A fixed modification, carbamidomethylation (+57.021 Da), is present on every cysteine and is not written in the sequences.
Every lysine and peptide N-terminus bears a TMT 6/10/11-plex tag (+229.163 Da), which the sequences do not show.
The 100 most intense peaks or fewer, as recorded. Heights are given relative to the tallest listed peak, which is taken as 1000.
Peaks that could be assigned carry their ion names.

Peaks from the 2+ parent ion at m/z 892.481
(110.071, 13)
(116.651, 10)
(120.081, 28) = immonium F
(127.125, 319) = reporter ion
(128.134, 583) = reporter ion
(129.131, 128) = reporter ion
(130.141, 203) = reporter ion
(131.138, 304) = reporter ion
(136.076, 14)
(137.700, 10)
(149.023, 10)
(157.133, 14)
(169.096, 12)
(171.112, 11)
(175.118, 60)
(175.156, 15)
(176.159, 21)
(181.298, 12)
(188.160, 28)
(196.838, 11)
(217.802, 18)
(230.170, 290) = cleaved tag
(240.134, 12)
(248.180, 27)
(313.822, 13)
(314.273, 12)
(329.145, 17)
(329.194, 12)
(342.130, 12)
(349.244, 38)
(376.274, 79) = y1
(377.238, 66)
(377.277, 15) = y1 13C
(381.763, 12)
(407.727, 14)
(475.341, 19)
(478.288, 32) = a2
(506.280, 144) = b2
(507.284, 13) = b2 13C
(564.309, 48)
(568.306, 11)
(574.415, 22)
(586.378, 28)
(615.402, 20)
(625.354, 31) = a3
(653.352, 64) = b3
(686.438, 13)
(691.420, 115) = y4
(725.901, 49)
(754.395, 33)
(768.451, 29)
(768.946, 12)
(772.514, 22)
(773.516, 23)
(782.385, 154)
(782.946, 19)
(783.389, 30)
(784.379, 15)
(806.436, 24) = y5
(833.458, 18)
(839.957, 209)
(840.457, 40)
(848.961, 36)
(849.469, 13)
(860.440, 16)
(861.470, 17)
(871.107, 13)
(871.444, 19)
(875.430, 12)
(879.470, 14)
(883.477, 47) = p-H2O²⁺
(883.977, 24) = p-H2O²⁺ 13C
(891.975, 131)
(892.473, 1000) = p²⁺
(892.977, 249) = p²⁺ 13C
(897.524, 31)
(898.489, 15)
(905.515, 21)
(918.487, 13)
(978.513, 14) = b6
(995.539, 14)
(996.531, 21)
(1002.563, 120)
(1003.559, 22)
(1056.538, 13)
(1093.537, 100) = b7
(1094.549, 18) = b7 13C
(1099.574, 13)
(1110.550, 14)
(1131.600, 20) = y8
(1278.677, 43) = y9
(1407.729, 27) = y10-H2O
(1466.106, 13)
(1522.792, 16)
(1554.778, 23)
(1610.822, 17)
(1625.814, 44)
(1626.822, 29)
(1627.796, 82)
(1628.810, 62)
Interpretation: EFFPDLDISN[Deamidated]K (55%) / FEFPDLDISN[Deamidated]K (35%)
These differ by one swap of neighbours.

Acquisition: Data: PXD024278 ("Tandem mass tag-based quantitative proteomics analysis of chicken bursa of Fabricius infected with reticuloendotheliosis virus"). The specimen is from Gallus gallus. The sample: strain: specific-pathogen-free chicken; material: bursa of Fabricius; fraction: 5. The proteins were cleaved with trypsin. The mass spectrometer used was Q Exactive Plus, with HCD as the fragmentation method.